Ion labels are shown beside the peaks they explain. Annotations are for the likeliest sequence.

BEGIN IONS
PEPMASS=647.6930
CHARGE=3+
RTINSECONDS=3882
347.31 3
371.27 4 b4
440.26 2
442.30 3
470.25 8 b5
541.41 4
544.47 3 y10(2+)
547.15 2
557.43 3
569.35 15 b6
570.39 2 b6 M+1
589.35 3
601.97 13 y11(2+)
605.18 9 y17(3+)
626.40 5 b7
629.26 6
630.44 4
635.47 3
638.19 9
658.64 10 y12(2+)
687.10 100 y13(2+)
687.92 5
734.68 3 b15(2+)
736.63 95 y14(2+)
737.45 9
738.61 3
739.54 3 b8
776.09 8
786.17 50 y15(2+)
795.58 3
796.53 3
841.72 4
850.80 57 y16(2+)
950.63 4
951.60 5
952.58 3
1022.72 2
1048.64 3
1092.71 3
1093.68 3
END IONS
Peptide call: AGIEVVGIDLDASKVDAIR [fairly high, 90%]
Molecular formula: C84H145N23O29 | Monoisotopic mass: 1940.0579 Da | Share of listed intensity explained: 80% | Cleavages seen: 9 of 18 | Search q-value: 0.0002 | Neutral mass: 1940.057 Da | Order taken from the database: A1-G2, L10-V15, D16-R19

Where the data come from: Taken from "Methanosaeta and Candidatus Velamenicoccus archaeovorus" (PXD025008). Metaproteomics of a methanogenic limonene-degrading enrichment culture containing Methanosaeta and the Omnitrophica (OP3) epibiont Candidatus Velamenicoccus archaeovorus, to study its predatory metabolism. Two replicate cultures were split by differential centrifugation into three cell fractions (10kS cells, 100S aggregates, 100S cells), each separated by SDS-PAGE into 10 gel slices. Recorded for this sample: run type: fraction series; organism: Methanosaeta and Candidatus Velamenicoccus archaeovorus (enrichment culture); material: cells; medium: methanogenic medium with limonene as carbon source; extract: 10 000 S pellet (10kS cells); fraction: gel slice 01. The peptides come from proteins digested with trypsin. Peptides were fragmented with CID and the spectra were recorded on LTQ Orbitrap Velos. The fragment scans are low resolution (about ±0.5 m/z).